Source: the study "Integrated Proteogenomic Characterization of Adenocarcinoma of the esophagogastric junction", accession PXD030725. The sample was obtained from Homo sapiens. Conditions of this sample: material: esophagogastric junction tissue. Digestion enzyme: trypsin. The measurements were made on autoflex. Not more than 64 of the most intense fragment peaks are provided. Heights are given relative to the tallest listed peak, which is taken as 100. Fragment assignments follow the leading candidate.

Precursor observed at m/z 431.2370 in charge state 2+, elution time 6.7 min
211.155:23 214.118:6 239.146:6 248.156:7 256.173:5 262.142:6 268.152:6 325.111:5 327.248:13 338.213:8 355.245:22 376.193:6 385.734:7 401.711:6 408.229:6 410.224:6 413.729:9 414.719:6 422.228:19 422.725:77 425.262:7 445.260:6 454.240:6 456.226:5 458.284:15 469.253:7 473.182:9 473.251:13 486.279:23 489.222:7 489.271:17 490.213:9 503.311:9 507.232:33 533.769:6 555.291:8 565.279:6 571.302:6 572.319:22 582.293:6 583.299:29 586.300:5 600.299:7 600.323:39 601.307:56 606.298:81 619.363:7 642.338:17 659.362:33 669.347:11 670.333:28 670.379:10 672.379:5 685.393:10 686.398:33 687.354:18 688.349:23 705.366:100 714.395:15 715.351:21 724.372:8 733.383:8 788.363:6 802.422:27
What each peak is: 376.193 [y3], 507.232 [y4], 606.298 [y5], 705.366 [y6], 256.173 [b2], 355.245 [b3], 486.279 [b4], 600.323 [b5], 687.354 [b6], 489.222 [y4-H2O], 490.213 [y4-NH3], 688.349 [y6-NH3], 239.146 [b2-NH3], 338.213 [b3-NH3], 469.253 [b4-NH3], 583.299 [b5-NH3], 669.347 [b6-H2O], 670.333 [b6-NH3], 327.248 [a3], 458.284 [a4], 659.362 [a6], 422.228 [parent-H2O(2+)], 422.725 [parent-NH3(2+)]
Proposed sequence: RVVMNSR (high)
Modifications: none
Chemical formula: C34H64N14O10S
Calculated monoisotopic mass: 860.4651 Da
Precursor error: -6.5 ppm
Share of listed intensity explained: 57%
Bond coverage: 6 of 6
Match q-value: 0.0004
Residues whose order the peaks leave open: none